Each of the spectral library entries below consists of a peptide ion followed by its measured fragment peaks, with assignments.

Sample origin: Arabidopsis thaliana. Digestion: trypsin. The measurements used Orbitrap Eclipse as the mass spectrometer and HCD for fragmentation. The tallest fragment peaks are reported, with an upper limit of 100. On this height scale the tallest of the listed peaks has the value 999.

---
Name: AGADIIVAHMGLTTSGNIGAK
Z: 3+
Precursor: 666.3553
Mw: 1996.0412
mz: [110.071,120.081,129.065,129.102,136.075,143.080,147.112,155.082,155.856,175.119,179.452,191.085,199.180,200.103,209.103,219.080,227.175,229.118,243.145,244.093,275.170,300.160,308.172,315.129,332.161,383.193,384.158,396.124,400.219,412.150,414.154,428.213,470.266,485.283,559.323,643.831,646.360,679.851,689.373,729.376,730.408,747.395,776.404,785.425,787.442,841.953,842.463,847.444,848.445,849.464,888.483,900.487,918.479,1001.579,1018.550,1149.593,1512.153,1600.222]
rel_int: [329,307,393,100,153,101,144,215,123,240,109,157,162,330,237,292,187,206,171,251,280,135,272,729,296,171,335,484,267,181,138,286,180,999,256,421,260,142,273,262,214,303,500,385,346,143,320,221,586,186,676,151,789,173,541,391,136,153]
assignment: ["imm(H)",null,"b2","y1-H2O",null,null,"y1",null,null,null,null,null,null,"b3",null,null,null,null,null,"GAD internal","y3",null,"VAH internal","b4",null,null,null,null,"a5",null,null,"b5",null,null,"y6","y13 2+","y7",null,null,"y8-H2O",null,"y8","y16-H2O 2+","y16 2+",null,"y17 2+",null,null,"y9",null,null,null,null,null,"y11","b12",null,null]
Assignment confidence: 0.99

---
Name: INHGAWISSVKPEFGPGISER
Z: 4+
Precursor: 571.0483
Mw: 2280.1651
mz: [112.677,117.404,120.080,129.102,130.064,140.655,142.851,144.479,155.081,156.696,175.118,196.374,207.713,225.879,227.102,243.145,294.561,326.172,329.679,365.194,391.193,422.210,431.191,485.282,493.227,502.272,504.277,559.284,561.299,599.310,608.817,651.335,658.350,679.332,701.881,710.369,715.367,745.384,776.405,792.411,847.442,862.440,863.464,1065.562,1088.538]
rel_int: [68,59,213,722,124,75,81,78,123,79,205,77,87,91,235,145,95,254,604,147,561,110,198,315,624,106,210,133,949,109,262,163,468,798,140,129,190,507,368,143,183,159,106,120,999]
assignment: [null,null,"imm(F)",null,null,null,null,null,"GP internal",null,"y1",null,null,null,"PE internal",null,null,null,"y6 2+","b3","y3","b4","PEFG internal",null,null,null,"y4",null,"y5",null,"y11 2+","a6","y6","b6","y13 2+","b13 2+","y7","y14 2+",null,"b7",null,"y8",null,"b10","y10"]
Assignment confidence: 0.99